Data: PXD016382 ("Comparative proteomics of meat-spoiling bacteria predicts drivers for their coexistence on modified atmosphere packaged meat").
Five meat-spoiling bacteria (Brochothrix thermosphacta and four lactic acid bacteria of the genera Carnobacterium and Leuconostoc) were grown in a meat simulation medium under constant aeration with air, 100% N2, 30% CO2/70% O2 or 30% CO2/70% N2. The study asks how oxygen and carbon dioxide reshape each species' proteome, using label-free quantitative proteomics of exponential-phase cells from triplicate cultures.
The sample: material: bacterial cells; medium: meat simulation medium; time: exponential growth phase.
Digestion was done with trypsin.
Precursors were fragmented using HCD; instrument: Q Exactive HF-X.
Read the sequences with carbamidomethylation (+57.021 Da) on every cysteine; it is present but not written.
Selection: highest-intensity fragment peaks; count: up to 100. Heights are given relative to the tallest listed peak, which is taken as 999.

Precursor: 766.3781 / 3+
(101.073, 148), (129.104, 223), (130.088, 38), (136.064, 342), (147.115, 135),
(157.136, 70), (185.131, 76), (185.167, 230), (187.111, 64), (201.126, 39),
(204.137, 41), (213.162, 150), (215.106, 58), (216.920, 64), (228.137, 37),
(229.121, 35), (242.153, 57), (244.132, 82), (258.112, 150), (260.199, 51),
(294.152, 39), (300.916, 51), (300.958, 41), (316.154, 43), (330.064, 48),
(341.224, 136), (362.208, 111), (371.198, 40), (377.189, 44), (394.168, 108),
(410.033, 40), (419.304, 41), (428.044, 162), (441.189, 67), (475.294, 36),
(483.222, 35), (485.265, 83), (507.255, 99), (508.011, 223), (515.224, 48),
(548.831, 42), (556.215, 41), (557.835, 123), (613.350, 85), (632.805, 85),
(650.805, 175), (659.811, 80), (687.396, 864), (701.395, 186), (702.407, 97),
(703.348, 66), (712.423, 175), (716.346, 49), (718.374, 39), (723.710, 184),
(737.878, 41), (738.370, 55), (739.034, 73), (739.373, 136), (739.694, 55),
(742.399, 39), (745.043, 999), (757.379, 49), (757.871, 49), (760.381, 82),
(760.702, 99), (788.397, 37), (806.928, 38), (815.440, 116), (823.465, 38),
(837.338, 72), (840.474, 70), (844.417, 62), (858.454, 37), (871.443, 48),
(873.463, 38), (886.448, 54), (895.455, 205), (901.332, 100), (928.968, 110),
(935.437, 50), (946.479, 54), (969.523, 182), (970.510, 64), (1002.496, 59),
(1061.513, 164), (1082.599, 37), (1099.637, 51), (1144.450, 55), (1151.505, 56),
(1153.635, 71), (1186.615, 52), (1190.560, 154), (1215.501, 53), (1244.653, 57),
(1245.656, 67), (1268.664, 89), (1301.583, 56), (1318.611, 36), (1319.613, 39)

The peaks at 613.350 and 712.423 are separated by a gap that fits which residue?
The gap is 99.073, which matches valine (V), residue mass 99.068.

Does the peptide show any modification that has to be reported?
Yes. Modification entry: oxidation on M18 and oxidation on M19.

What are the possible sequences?
RAGINTVQELADKSEEDM[Oxidation]M[Oxidation]K
Estimated confidence: 99%

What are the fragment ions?
y1 (147.115) | y2 (294.152) | y3 (441.189) | y4 (556.215) | y7 (901.332) | y8(2+) (515.224) | y9 (1144.450) | y10 (1215.501) | b6 (613.350) | b7 (712.423) | b8 (840.474) | b9 (969.523) | b9(2+) (485.265) | b10 (1082.599) | b11 (1153.635) | b12 (1268.664) | b14(2+) (742.399) | b15(2+) (806.928) | b16(2+) (871.443) | b17(2+) (928.968) | b18(2+) (1002.496) | y1-H2O (129.104) | y1-NH3 (130.088) | y3-CH4SO (377.189) | y7-CH4SO (837.338) | y8-CH4SO(2+) (483.222) | y10-CH4SO (1151.505) | b8-NH3 (823.465) | precursor-CH4SO(3+) (745.043) | precursor-H2O(3+) (760.381) | precursor-NH3(3+) (760.702) | imm(Q) (101.073)
Probable second peptide in the scan: VLQENMNPELSQK/2 at m/z 765.40, with b2 (213.162) | b3 (341.224) | y3 (362.208) | y4 (475.294) | y6 (701.395) | y7 (815.440) | y8 (946.479)